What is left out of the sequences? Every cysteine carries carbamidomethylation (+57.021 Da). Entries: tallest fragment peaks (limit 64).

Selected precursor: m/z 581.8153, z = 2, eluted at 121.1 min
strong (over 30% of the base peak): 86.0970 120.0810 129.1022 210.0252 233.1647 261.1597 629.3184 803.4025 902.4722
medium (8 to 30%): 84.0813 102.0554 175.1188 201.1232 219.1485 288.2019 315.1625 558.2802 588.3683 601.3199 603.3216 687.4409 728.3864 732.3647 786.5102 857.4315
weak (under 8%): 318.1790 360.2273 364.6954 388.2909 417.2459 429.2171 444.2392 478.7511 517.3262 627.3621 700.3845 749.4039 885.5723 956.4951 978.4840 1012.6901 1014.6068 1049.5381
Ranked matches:
1. LFVAEWELR [99%]
Formula: C56H83N13O14
Monoisotopic mass: 1161.6182 Da
Intensity explained: 64%
Protein match: 26S proteasome non-ATPase regulatory subunit 13 (rpn-9, Q22253)
Precursor neutral mass: 1161.616 Da
Ion assignments: 86.0970 is L/I immonium, 233.1647 is a2, 261.1597 is b2, 120.0810 is F immonium, 803.4025 is y6, 902.4722 is y7, 102.0554 is E immonium, 603.3216 is y4, 732.3647 is y5, 175.1188 is y1, 288.2019 is y2, 360.2273 is b3, 1049.5381 is y8, 417.2459 is y3, 318.1790 is int. FVA

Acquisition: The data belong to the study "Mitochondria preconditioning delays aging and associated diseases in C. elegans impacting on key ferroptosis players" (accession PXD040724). Sample organism: Caenorhabditis elegans. Cleaved with trypsin. The mass spectrometer was Q Exactive.